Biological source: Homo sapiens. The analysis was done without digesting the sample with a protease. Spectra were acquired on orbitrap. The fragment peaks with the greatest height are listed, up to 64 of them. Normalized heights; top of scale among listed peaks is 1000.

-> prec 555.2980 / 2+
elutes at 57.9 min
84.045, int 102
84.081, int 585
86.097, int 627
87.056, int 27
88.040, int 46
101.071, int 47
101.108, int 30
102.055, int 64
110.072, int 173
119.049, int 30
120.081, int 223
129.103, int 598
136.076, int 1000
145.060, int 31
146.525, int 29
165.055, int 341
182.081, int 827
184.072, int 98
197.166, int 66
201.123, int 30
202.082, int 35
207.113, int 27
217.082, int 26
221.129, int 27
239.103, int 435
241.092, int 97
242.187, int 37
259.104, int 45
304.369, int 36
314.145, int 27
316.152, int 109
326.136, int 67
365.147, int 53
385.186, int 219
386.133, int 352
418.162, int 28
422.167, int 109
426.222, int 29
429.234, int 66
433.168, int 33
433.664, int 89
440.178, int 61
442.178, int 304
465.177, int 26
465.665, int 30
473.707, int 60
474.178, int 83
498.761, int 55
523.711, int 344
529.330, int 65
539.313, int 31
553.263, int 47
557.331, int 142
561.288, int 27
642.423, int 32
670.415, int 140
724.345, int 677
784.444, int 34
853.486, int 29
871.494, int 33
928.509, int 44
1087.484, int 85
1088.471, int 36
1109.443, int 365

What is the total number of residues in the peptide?
11 residues in total.

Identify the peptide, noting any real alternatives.
1. KISEVLGGSGY, probability 0.99

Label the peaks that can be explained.
84.045 (E-H2O immonium) | 84.081 (K-NH3 immonium) | 86.097 (L/I immonium) | 101.108 (a_1) | 102.055 (E immonium) | 136.076 (Y immonium) | 182.081 (y_1) | 184.072 (internal GGS-H2O) | 202.082 (internal GGS) | 239.103 (y_2) | 242.187 (b_2) | 259.104 (internal GGSG) | 316.152 (internal SEV) | 326.136 (y_3) | 365.147 (y_4-H2O) | 422.167 (y_5-H2O) | 429.234 (internal ISEV) | 440.178 (y_5) | 553.263 (y_6) | 557.331 (b_5) | 642.423 (a_6) | 670.415 (b_6) | 853.486 (b_9-H2O) | 871.494 (b_9) | 928.509 (b_10)